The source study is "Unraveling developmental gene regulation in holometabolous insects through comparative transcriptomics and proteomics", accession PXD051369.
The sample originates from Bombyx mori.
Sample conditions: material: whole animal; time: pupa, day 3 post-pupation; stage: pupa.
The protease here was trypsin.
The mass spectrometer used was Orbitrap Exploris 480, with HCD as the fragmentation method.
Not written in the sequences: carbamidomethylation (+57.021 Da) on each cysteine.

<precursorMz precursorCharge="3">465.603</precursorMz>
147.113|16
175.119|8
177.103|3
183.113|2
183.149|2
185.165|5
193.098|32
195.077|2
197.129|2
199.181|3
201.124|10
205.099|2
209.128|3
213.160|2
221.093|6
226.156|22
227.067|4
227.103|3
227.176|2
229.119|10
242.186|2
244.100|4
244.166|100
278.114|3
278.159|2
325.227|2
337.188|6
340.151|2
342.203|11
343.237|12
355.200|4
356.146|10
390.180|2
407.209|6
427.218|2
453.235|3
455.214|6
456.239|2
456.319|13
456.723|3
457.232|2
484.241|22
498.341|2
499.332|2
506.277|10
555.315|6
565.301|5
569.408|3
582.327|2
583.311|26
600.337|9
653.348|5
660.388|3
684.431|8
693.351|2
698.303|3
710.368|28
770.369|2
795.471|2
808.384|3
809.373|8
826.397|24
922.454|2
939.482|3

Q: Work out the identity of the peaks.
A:
147.113,y1+
244.166,y2+
343.237,y3+
456.319,y4+
569.408,y5+
684.431,y6+
226.156,b2+
355.200,b3+
484.241,b4+
583.311,b5+
826.397,b7+
939.482,b8+
325.227,y3-H2O+
795.471,y7-NH3+
209.128,b2-NH3+
337.188,b3-H2O+
565.301,b5-H2O+
808.384,b7-H2O+
809.373,b7-NH3+
922.454,b8-NH3+
555.315,a5+
185.165,internal LV-CO
197.129,internal VP
199.181,internal IL-CO
201.124,internal EV-CO
213.160,internal LV
227.103,internal PE
227.176,internal IL
229.119,internal EV
342.203,internal DIL
356.146,internal PEE
455.214,internal PEEV
698.303,internal PEEVQD

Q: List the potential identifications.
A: KPEEVQDILVPK
ID confidence: firm, 99%
Further peaks fit a co-eluting peptide: GYGFVTMR (2+, m/z 465.73): y1+ 175.119, b2+ 221.093, b3+ 278.114, y3+ 407.209, y4+ 506.277, y5+ 653.348, y6+ 710.368